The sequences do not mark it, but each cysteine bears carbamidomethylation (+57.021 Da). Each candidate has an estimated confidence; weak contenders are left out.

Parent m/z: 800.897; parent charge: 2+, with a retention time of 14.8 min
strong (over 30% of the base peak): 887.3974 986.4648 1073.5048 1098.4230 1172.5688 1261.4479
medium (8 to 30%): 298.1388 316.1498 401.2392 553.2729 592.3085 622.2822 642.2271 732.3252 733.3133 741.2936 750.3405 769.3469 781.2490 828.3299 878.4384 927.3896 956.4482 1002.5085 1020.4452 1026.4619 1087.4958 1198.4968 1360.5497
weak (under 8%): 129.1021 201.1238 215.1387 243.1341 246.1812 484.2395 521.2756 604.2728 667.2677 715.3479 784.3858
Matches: {"LSDIVSVHQCTDVK": 0.99}
Mods: only the fixed ones; Calculated mass: 1599.7927 Da; Share of listed intensity explained: 51%; Cleavages seen: 9 of 13; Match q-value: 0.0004; Measured neutral mass: 1599.779 Da
What each peak is: y1-H2O at 129.1021; b2 at 201.1238; y2 at 246.1812; b3-H2O at 298.1388; b3 at 316.1498; y5-H2O at 604.2728; y5 at 622.2822; y6-H2O at 732.3252; y6-NH3 at 733.3133; y6 at 750.3405; y7 at 887.3974; y8 at 986.4648; y9 at 1073.5048; y10 at 1172.5688

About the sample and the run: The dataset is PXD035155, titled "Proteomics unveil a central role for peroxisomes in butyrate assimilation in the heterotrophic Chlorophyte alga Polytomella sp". The origin of the sample is Polytomella sp. SAG 198.80. Cleavage enzyme: trypsin. Instrument used: Q Exactive HF.